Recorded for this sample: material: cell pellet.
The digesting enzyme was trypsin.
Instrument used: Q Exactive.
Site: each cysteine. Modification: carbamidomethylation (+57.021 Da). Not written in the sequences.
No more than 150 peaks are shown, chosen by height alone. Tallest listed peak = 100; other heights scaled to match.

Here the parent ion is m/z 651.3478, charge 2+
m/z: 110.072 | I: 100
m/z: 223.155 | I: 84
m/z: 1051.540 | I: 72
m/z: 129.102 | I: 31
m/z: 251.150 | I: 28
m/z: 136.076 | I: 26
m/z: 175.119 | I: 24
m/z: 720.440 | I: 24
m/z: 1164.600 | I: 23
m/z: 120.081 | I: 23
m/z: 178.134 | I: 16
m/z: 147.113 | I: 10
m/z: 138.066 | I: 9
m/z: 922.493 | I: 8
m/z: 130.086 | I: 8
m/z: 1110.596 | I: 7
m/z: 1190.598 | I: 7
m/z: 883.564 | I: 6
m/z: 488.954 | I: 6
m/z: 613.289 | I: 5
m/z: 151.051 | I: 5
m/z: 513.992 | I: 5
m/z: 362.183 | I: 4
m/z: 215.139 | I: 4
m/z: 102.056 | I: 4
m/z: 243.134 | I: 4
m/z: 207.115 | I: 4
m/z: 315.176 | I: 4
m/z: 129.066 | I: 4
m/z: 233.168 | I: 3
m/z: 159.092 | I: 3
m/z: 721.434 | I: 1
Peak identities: 102.056 [imm. E]; 110.072 [imm. H]; 120.081 [imm. F]; 175.119 [y1]; 215.139 [IE-CO internal]; 223.155 [a2]; 243.134 [IE internal]; 251.150 [b2]; 362.183 [b3-H2O]; 720.440 [y6]; 922.493 [y8]; 1051.540 [y9]
ID: HIESDVSVFLR
P(correct): 90%
Next best: -
PTMs: none; Formula: C58H92N16O18; Calculated mass: 1300.6776 Da; Matched intensity: 67%; Cleavages seen: 4 of 10; From protein: UDP-N-acetylmuramoylalanine--D-glutamate ligase (murD, A0AAE6IUK7); Protein positions: 99-109; Neutral mass: 1300.681 Da; Residues whose order the peaks leave open: H1-I2, S4-D5, V6-L10